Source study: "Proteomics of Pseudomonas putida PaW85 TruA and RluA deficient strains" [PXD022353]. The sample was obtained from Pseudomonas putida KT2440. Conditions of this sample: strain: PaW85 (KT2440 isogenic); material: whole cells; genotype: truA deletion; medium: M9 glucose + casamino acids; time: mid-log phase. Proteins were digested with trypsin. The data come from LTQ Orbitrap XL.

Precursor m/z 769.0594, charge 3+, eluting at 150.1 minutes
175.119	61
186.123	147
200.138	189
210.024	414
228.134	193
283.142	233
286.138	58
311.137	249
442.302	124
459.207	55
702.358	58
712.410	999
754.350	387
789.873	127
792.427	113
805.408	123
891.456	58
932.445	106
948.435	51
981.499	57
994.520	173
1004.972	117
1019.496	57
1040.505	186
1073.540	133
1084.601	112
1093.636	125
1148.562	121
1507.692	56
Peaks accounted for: y1 175.12; y8 891.46; y9 1019.50; y10 1148.56; y13 1507.69; y13(2+) 754.35; y14(2+) 789.87; y17(2+) 932.45; y19(3+) 702.36; b4 442.30; y3-NH3(2+) 200.14; internal LGD 286.14
Candidates:
1. SLKLGDIAPDFEQDSSEGKIR (confidence 90%)
Error: -1.5 ppm | Share of listed intensity explained: 29% | Backbone bonds with an ion: 8 of 20 | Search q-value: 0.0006 | Taxon: Pseudomonas putida | Residues whose order the peaks leave open: S1-L2, K3-L4, G5-I7, P9-F11, D14-I20